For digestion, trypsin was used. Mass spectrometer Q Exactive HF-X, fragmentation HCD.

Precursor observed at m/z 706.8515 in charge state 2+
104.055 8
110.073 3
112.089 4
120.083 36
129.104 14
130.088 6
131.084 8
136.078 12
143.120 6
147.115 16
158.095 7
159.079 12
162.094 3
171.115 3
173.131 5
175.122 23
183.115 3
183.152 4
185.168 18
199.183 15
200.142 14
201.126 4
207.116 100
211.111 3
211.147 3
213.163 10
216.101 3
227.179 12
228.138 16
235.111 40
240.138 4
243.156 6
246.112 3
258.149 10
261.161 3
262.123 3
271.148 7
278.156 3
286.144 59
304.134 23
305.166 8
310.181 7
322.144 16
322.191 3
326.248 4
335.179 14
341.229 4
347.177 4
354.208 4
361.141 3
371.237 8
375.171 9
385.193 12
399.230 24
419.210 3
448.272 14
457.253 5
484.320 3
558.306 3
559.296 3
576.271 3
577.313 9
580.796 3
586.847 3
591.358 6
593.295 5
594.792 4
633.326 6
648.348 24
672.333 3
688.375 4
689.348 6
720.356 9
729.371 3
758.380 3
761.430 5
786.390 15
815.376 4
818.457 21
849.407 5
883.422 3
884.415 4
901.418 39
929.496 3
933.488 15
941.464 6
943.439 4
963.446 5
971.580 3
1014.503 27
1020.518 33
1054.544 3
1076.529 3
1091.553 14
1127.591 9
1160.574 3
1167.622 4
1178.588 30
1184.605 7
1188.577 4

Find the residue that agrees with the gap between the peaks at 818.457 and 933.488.
Gap of 115.031 observed, consistent with residue mass 115.027 for asparagine (N) with deamidation.

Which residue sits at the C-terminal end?
K (lysine).

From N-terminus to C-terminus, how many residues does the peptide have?
It contains 14 residues.

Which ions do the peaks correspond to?
104.06 imm(M), 120.08 imm(F), 129.10 y1-H2O, 130.09 y1-NH3, 131.08 int SA-CO, 143.12 int GI-CO, 147.12 y1, 159.08 int SA, 171.12 int GI, 207.12 a2, 235.11 b2, 246.11 int SAS, 278.16 y2, 286.14 int N(deam)GI, 304.13 b3-H2O, 322.14 b3, 335.18 y3, 361.14 int SASN(deam), 375.17 b4-H2O, 559.30 y5-H2O, 577.31 y5, 580.80 y12-H2O^2+, 648.35 y6, 761.43 y7, 818.46 y8, 933.49 y9, 1020.52 y10, 1091.55 y11, 1160.57 y12-H2O, 1178.59 y12

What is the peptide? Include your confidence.
SFSASN(deam)GIAELGMK, 0.99

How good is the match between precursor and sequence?
By calculation the m/z is 706.8399, which means an error of +16.4 ppm.

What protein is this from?
DNA topoisomerase 4 subunit A (parC, A0A1D2L5Y2, Brochothrix thermosphacta), residues 522 to 535.

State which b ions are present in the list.
b2 and b3.

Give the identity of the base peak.
The m/z 207.116 peak is a2, meaning the first 2 residues (SF), charge 1+, minus CO.